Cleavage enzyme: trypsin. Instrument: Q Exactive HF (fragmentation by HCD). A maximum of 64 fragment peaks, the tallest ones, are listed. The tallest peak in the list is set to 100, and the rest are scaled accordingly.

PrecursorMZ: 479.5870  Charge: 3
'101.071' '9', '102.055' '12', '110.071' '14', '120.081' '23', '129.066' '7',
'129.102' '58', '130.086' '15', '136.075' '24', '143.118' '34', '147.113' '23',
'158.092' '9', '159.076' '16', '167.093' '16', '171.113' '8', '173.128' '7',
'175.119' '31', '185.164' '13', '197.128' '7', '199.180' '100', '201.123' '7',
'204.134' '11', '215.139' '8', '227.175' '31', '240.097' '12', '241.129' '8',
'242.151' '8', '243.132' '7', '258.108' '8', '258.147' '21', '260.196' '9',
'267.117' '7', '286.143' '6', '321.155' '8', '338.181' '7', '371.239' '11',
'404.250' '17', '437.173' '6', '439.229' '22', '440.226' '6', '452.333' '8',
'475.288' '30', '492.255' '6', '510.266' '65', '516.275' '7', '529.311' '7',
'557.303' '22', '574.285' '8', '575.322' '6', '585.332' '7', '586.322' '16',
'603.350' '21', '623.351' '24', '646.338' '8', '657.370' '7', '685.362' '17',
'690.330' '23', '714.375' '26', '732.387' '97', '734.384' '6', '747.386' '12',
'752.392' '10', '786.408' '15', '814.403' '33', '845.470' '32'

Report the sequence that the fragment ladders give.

Precursor m/z 479.5870 at 3+ works out to 1435.739 Da neutral mass.

With water plus a proton (19.018) as the starting point, the y ladder from the C-terminus reads:
y1 175.119: +156.101 = R
y2 338.181: +163.062 = Y
y3 439.229: +101.048 = T
y4 510.266: +71.037 = A
y5 623.351: +113.085 = L/I
y6 752.392: +129.041 = E
The last y ion falls 684.35 short of MH+, which corresponds to a stretch that the mass alone does not identify

Stepping through the b ions from the N-terminus, beginning from a proton (1.007):
b 371.239: +370.232 = a stretch that the mass alone does not identify
b 557.303: +186.064 = E(+57.02)
b 685.362: +128.059 = Q
b 814.403: +129.041 = E

Together the steps give {370.232}E[+57.0215]QELATYR, with each open stretch written as its mass. I and L are not distinguished.

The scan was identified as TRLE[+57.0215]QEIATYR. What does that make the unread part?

370.232 = TRL (calculated 370.233)
The whole peptide comes to 1435.742 Da, against 1435.739 measured.

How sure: good, 90%
Interpreted peaks: 175.12 y1, 338.18 y2, 439.23 y3, 510.27 y4, 623.35 y5, 752.39 y6, 371.24 b3, 557.30 b4, 685.36 b5, 814.40 b6, 158.09 y1-NH3, 321.16 y2-NH3, 492.26 y4-H2O, 734.38 y6-H2O, 241.13 b2-NH3, 529.31 a4, 657.37 a5, 786.41 a6, 101.07 imm. Q, 102.06 imm. E, 136.08 imm. Y